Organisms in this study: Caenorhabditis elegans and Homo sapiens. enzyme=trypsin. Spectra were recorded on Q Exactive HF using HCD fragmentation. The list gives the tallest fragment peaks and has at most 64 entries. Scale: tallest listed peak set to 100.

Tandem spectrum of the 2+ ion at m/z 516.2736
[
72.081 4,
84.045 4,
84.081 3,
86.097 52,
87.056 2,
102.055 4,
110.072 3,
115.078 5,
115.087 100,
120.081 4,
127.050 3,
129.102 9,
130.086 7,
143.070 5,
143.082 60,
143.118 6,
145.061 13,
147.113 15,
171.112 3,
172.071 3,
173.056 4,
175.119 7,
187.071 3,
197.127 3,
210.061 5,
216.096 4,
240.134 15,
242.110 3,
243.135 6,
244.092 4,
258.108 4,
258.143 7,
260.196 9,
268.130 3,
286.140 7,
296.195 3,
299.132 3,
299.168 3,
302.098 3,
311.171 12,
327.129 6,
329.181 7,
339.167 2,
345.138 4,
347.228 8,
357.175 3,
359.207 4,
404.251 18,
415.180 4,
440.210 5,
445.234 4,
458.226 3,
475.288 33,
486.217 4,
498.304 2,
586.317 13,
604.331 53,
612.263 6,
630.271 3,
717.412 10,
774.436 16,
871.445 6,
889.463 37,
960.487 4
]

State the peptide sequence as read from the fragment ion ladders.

Neutral mass 1030.533 Da (precursor m/z 516.2736, 2+).

Reading the y ions from the C-terminus, with water plus a proton (19.018) as the start:
y1 147.113: +128.095 = K
y2 260.196: +113.083 = L/I
y3 347.228: +87.032 = S
y4 404.251: +57.023 = G
y5 475.288: +71.037 = A
y6 604.331: +129.043 = E
y7 717.412: +113.081 = L/I
y8 774.436: +57.024 = G
y9 889.463: +115.027 = maybe D
y10 960.487: +71.024 = A
The whole peptide (MH+) lies 71.05 above the last y ion, matching A

b series, reading in from the N-terminus, initial value a proton (1.007):
b2 143.082: +142.075 = maybe A + A
b3 258.108: +115.026 = maybe D

Reading, N- to C-terminus: AA<115.026>GLEAGSLK (unresolved stretches are given as masses). L = Leu or Ile.

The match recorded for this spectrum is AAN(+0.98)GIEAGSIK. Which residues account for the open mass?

- N(+0.98): calculated 115.027, observed 115.026
Whole peptide: calculated 1030.529 Da, measured 1030.533.

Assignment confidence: 99%
Annotated peaks: 84.045 imm. E-H2O, 84.081 imm. K-NH3, 86.097 imm. L/I, 102.055 imm. E, 115.087 a2, 127.050 internal-GS-H2O, 129.102 y1-H2O, 130.086 y1-NH3, 143.082 b2, 143.118 internal-GI-CO, 145.061 internal-GS, 147.113 y1, 171.112 internal-GI, 173.056 internal-N(+0.98)G, 187.071 internal-AN(+0.98), 216.096 internal-AGS, 240.134 internal-GSI-H2O, 243.135 internal-IE, 244.092 internal-AN(+0.98)G, 258.108 b3, 258.143 internal-GSI, 260.196 y2, 286.140 internal-N(+0.98)GI, 329.181 internal-AGSI, 345.138 internal-EAGS, 347.228 y3, 357.175 internal-AN(+0.98)GI, 359.207 y7²⁺, 404.251 y4, 415.180 internal-N(+0.98)GIE, 445.234 y9²⁺, 475.288 y5, 586.317 y6-H2O, 604.331 y6, 717.412 y7, 774.436 y8, 871.445 y9-H2O, 889.463 y9, 960.487 y10